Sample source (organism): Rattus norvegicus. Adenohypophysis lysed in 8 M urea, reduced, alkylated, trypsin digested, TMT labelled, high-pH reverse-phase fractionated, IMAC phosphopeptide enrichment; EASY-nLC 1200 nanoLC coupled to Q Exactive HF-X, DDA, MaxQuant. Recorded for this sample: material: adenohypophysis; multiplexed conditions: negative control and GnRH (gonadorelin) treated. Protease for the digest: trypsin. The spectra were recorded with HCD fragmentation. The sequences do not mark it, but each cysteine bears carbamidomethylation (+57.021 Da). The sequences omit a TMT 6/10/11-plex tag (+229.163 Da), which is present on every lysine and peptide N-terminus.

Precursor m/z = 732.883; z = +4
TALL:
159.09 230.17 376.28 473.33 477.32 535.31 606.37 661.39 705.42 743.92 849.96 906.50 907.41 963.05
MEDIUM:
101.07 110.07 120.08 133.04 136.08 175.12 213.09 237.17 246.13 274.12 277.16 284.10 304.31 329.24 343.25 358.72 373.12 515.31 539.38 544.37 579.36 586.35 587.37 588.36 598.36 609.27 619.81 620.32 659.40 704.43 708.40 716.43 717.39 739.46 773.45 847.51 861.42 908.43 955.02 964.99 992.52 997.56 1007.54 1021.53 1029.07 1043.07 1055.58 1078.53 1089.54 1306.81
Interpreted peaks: 376.28: y1 +K, 473.33: y2 +P, 237.17: y2++, 587.37: y3 +N, 773.45: y4 +W, 955.02: y14++, 535.31: b3 +GTF, 907.41: b6 +PCD, 1078.53: b17++, 373.12: PCD internal, 101.07: Q immonium, 110.07: H immonium, 120.08: F immonium, 133.04: C(cam) immonium, 159.09: W immonium, 230.17: cleaved tag
Best match: GTFPCDISVLDIHQDLDWNPK (strong)
Mods: only the fixed ones
Formula: C126[13C]8H204N30[15N]2O39S
Cleavages seen: 7 of 20
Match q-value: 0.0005
Order taken from the database: G1-F3, P4-D6, S8-D17
Probable second peptide in the scan: GLDWVKEEAPDILCLQETK (4+), giving 477.32: y2, 515.31: b3, 606.37: y3, 847.51: y5, 1007.54: y6